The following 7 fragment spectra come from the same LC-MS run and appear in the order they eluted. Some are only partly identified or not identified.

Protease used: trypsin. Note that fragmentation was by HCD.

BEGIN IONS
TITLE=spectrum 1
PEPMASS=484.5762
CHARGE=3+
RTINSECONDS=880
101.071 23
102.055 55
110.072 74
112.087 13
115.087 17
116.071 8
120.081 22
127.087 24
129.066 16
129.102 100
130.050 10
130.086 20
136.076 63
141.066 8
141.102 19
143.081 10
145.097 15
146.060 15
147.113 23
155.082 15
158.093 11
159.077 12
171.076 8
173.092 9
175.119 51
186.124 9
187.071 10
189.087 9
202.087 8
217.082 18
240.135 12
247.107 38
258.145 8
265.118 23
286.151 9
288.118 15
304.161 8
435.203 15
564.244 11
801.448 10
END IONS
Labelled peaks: y1 +K = 147.113, y7 = 801.448, y1-H2O = 129.102, y1-NH3 = 130.086, y2-NH3 = 258.145, a1 = 102.055, a2 = 265.118, int. ATD = 288.118, imm Q = 101.071, imm Y = 136.076
Peptide call: EYATDAAQK[+57.0215]AAQK
Posterior probability: 30%
Not ruled out: none

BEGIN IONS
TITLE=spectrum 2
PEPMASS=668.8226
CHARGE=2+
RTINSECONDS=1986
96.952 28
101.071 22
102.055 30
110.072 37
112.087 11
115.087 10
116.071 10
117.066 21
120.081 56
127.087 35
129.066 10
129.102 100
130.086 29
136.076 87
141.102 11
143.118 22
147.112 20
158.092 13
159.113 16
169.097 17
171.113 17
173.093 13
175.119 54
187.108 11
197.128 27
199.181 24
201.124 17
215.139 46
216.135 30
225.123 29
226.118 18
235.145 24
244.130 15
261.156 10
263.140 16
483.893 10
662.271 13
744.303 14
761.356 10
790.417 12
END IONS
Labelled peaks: y1 +K = 147.112, y2 +N = 261.156, y6 = 662.271, y7 +V = 761.356, y1-H2O = 129.102, y1-NH3 = 130.086, y2-NH3 = 244.130, y7-NH3 = 744.303, b2-H2O = 225.123, a1 = 102.055, a2 = 215.139, imm Y = 136.076
Peptide call: ELGLYVDDNGNK
Posterior probability: 75%
Not ruled out: none

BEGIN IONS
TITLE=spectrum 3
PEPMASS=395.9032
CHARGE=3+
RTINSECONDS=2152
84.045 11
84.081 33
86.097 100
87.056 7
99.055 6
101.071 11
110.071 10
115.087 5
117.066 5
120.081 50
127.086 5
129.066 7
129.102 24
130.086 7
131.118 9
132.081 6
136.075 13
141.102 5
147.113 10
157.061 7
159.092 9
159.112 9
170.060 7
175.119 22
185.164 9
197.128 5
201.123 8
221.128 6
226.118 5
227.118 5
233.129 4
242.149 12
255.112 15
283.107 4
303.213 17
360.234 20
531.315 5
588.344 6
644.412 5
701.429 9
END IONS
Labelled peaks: nothing assigned
Peptide call: no confident match

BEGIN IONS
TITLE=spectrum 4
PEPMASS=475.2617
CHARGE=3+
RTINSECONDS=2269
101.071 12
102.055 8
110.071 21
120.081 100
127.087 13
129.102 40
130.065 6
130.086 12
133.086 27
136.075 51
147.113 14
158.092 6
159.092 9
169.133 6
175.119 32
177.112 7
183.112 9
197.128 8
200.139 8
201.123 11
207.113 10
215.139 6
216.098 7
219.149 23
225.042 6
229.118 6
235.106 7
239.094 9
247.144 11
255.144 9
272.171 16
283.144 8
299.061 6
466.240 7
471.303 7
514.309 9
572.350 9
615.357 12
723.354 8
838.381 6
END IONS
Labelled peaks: y1 +R = 175.119, y2 +P = 272.171, y4 +AK[+43.0058] = 514.309, y5 +T = 615.357, b2 +VF = 247.144, y1-NH3 = 158.092, y2-NH3 = 255.144, a2 = 219.149, int. LT-H2O = 197.128, int. YA-CO = 207.113, int. LT = 215.139, int. SQ = 216.098, int. YA = 235.106, imm Q = 101.071, imm F = 120.081, imm Y = 136.075
Peptide call: VFYASQLTAK[+43.0058]PR
Posterior probability: 20%
Not ruled out: VFYASQITAK[+43.0058]PR, probability 20%
These differ only by I and L, which have the same mass.

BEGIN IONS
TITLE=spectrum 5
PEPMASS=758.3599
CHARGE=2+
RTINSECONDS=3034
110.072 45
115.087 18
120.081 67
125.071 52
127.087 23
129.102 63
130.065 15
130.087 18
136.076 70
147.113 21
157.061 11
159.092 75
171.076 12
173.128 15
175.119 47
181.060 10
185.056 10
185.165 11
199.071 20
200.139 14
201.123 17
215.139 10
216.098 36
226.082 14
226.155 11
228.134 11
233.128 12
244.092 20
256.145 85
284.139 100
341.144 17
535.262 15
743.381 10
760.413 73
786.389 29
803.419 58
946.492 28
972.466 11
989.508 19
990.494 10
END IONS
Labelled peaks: y1 +R = 175.119, y4 +MQT = 535.262, y6 +PK[+43.0058] = 803.419, y7 +W = 989.508, b2 +NE = 244.092, b3 +P = 341.144, y6-NH3 = 786.389, y7-NH3 = 972.466, b2-H2O = 226.082, a2 = 216.098, imm W = 159.092
Peptide call: NEPWWPK[+43.0058]MQTR
Posterior probability: 90%
Not ruled out: none
Modified residues: carbamylation on K7; Share of listed intensity explained: 28%; Cleavages seen: 6 of 10; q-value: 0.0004

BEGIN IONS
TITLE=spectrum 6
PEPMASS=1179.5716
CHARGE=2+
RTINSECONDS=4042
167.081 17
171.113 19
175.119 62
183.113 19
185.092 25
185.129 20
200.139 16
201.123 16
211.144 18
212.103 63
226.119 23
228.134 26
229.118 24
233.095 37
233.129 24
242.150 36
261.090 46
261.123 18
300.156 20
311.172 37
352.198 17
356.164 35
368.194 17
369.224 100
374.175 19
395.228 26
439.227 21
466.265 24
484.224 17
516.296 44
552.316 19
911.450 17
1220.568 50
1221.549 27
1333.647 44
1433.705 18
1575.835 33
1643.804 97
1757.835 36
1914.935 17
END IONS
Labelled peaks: y1 +R = 175.119, y3 +PP = 369.224, y4 +F = 516.296, y9 = 1220.568, y10 +I = 1333.647, y13 +PNV = 1643.804, y14 +N = 1757.835, b2 +EM = 261.090, b3 +L = 374.175, y3-NH3 = 352.198, b3-H2O = 356.164, b5-H2O = 484.224, a2 = 233.095, int. LA = 185.129, int. NP = 212.103, int. AGV = 228.134, int. LQ = 242.150, int. VNP = 311.172, int. GVNP = 368.194
Peptide call: EMLAGVNPNVIC[+71.0371]C[+57.0215]LQEFPPR
Posterior probability: 35%
Not ruled out: none

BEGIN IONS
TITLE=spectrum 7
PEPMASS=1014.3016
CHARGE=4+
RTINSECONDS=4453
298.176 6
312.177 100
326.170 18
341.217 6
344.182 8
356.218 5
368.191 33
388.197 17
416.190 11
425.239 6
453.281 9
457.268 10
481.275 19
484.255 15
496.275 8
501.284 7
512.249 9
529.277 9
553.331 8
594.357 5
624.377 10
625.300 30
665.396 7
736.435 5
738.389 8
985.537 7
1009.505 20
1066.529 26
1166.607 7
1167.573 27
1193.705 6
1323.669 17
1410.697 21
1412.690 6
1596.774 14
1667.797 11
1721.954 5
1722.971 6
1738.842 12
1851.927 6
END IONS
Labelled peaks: y2 +HR = 312.177, y5 +PTD = 625.300, y6 +L = 738.389, y9 +PSS = 1009.505, y10 +G = 1066.529, y11 +T = 1167.573, y13 +GV = 1323.669, y14 +S = 1410.697, y15 +W = 1596.774, y16 +A = 1667.797, y17 +A = 1738.842, y18 +L = 1851.927, y23 2+ = 1166.607, b4 = 416.190, b5 +L = 529.277, b9 = 985.537, b16 = 1721.954, b23 2+ = 1193.705, b5-NH3 = 512.249, a4 = 388.197, a5 = 501.284, int. SLP = 298.176, int. PDI = 326.170, int. NIL = 341.217, int. TLE = 344.182, int. LEI = 356.218, int. PGVN = 368.191, int. PDIV = 425.239, int. LTLE = 457.268, int. PGVNI = 481.275, int. PDIVA = 496.275, int. PGVNIL = 594.357, b16 iso1 = 1722.971
Peptide call: GPNFLTLEILKPDIVAPGVNILAAWSGVTGPSSLPTDHR at M+1
Posterior probability: 90%
Not ruled out: none
Modified residues: none; Share of listed intensity explained: 89%; Cleavages seen: 16 of 38; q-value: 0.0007